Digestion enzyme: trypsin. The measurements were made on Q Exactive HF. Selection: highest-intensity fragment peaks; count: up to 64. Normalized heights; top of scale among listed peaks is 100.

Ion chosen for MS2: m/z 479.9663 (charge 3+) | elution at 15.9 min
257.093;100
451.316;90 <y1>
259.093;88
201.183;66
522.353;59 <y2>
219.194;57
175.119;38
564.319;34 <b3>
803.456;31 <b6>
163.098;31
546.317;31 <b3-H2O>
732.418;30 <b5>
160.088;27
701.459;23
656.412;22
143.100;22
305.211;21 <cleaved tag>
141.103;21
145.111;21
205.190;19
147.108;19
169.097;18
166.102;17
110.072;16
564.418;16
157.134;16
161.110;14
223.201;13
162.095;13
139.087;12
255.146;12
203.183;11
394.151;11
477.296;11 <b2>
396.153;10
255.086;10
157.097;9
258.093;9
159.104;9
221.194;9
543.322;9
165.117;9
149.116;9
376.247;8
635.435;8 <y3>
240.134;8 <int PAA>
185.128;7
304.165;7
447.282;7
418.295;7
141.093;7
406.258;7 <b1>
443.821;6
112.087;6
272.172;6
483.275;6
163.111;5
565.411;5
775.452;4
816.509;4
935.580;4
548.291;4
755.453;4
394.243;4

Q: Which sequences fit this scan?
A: [iTRAQ8plex]-TASPAALAK[iTRAQ8plex]
Reliability: very high, 99%
Other contenders: none close

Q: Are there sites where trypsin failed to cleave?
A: Count: 0.

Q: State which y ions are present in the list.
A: y1, y2 and y3.